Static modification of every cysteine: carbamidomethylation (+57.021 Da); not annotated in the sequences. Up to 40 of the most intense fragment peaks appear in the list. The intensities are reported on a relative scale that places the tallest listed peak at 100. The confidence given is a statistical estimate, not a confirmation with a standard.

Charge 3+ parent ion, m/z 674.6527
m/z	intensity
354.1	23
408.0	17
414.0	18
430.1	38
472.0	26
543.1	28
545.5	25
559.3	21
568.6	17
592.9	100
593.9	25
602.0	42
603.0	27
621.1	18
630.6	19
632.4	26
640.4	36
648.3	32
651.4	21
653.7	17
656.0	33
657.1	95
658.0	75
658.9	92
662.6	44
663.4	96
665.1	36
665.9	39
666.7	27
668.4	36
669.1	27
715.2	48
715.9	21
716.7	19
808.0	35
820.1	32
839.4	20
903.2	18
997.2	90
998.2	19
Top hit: LSGGQSEEEATLNLNAM[+15.9949]NK
How sure: 60%
Runners-up: other [40%]
Observed mass: 2020.936 Da
Labelled peaks: 408.0 y3 | 592.9 y5 | 820.1 y7 | 545.5 b11++ | 602.0 b12++ | 715.2 b14++ | 808.0 b16++ | 658.9 b7 or b13++ | 668.4 precursor-H2O+++ | 593.9 y5 iso1

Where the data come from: Proteins were proteolysed with trypsin. Which fragmentation method? CID. Fragment masses are of low resolution, good to about 0.5 m/z.